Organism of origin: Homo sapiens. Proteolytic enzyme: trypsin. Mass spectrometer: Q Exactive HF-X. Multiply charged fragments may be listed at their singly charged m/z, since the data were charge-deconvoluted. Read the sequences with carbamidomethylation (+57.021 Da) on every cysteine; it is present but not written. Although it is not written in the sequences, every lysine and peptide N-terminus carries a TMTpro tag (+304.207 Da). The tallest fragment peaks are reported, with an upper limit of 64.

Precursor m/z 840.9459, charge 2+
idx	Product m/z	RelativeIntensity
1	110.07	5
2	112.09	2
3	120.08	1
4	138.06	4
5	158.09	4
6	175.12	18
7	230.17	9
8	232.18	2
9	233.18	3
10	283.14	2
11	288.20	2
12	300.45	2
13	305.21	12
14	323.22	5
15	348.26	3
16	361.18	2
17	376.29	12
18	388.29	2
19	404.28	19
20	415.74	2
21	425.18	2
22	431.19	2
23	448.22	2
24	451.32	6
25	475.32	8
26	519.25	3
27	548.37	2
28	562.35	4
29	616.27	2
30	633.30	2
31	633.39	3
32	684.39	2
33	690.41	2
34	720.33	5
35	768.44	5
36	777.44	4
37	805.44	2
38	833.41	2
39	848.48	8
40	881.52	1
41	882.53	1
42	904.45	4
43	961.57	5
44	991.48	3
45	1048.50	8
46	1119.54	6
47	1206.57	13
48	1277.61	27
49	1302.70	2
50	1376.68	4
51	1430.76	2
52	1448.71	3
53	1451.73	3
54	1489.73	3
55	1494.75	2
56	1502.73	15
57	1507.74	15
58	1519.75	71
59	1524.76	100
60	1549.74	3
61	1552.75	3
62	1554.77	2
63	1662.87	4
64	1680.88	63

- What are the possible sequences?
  {"VASAGSAISNASGER": "firm, 99%"}

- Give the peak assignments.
  175.12 is y1, 361.18 is y3, 448.22 is y4, 519.25 is y5, 633.30 is y6, 720.33 is y7, 833.41 is y8, 904.45 is y9, 991.48 is y10, 1048.50 is y11, 1119.54 is y12, 1206.57 is y13, 1277.61 is y14, 404.28 is b1, 475.32 is b2, 562.35 is b3, 633.39 is b4, 690.41 is b5, 777.44 is b6, 848.48 is b7, 961.57 is b8, 158.09 is y1-NH3, 431.19 is y4-NH3, 616.27 is y6-NH3, 1302.70 is b12-H2O, 376.29 is a1, 1680.88 is precursor, 112.09 is immonium R-NH3, 305.21 is whole tag

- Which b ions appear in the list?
  b1, b2, b3, b4, b5, b6, b7 and b8.

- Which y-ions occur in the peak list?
  y1, y3, y4, y5, y6, y7, y8, y9, y10, y11, y12, y13 and y14.

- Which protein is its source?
  E3 ubiquitin-protein ligase MIB1 (MIB1, Q86YT6), residues 400 to 414.

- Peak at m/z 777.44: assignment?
  m/z 777.44 is identified as b6, representing the first 6 residues (VASAGS), charge 1+.